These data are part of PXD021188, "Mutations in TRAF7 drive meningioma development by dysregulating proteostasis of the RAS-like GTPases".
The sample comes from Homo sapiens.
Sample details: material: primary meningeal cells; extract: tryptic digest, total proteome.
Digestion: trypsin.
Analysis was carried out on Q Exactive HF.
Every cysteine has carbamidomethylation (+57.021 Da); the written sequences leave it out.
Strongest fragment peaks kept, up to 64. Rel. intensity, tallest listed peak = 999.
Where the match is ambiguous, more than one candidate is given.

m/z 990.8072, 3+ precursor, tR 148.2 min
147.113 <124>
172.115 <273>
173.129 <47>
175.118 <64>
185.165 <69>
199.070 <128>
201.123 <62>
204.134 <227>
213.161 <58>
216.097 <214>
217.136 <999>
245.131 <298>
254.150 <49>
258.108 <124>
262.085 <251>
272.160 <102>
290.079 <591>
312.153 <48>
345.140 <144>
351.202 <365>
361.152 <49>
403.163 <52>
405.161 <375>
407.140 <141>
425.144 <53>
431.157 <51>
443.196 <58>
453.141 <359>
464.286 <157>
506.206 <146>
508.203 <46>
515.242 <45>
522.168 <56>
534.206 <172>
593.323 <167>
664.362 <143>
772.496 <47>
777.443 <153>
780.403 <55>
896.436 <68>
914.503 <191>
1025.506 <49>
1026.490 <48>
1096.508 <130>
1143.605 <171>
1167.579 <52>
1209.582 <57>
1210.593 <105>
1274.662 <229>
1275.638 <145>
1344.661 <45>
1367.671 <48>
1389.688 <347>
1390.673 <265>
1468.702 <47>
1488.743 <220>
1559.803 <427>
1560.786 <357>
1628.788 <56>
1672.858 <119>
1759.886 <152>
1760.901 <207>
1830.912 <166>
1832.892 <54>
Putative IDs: {"MICEYSQEVASIAVDMTQHLAEIFGK": "99%"}
Formula: C129H204N32O42S3 | Matched intensity: 76% | Residues the ladder does not order: M1-I2, Y5-V9, T17-Q18
Annotated peaks:
y1: 147.113
y2: 204.134
y3: 351.202
y4: 464.286
y5: 593.323
y6: 664.362
y7: 777.443
y8: 914.503
y10: 1143.605
y11: 1274.662
y12: 1389.688
y13: 1488.743
y14: 1559.803
y14^2+: 780.403
y15: 1672.858
y16: 1759.886
y17: 1830.912
b2: 245.131
b3: 405.161
b4: 534.206
y22-NH3^2+: 1210.593
a2: 217.136
a4: 506.206
internal SI-CO: 173.129
internal SI: 201.123
internal SQ: 216.097
internal ASI-H2O: 254.150
internal QE: 258.108
internal CE-CO: 262.085
internal ASI: 272.160
internal CE: 290.079
internal SQE: 345.140
internal MTQ: 361.152
internal ICE: 403.163
internal CEY: 453.141
internal EYSQ: 508.203
y16 iso1: 1760.901